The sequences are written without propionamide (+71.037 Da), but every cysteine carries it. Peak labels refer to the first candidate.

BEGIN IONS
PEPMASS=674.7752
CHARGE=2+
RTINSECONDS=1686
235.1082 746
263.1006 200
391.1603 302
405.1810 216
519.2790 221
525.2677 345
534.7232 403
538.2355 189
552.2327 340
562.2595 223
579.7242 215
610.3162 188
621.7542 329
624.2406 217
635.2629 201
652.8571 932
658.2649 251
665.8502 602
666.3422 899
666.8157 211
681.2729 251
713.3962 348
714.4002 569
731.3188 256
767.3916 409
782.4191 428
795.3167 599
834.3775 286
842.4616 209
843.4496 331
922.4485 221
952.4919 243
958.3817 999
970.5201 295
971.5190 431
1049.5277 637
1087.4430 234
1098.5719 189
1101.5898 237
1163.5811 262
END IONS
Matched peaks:
552.2327	y4
681.2729	y5
795.3167	y6
958.3817	y7
263.1006	b2
391.1603	b3
405.1810	y3-18
731.3188	y6-64
534.7232	y8-18(2+)
235.1082	a2
Best hit: DFQYNEEEM[Oxidation]K
Est. probability: 99%
Modified residues: oxidation on M9
Chemical formula: C57H81N13O23S
Monoisotopic mass: 1347.5289 Da
Precursor error: +5.1 ppm
Explained intensity: 29%
Cleavages seen: 5 of 9
Protein match: V-type proton ATPase subunit C 1 (ATP6V1C1, P21283)
Residues whose order the peaks leave open: D1-F2, E7-K10

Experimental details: Biological source: Homo sapiens. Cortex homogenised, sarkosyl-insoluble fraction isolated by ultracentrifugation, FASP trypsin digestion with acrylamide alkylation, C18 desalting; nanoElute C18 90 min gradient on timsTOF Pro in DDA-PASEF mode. Sample conditions: material: cerebral cortex; clinical group: Alzheimer disease; extract: sarkosyl-insoluble fraction. The proteins had been digested by trypsin. Acquisition was done on timsTOF Pro.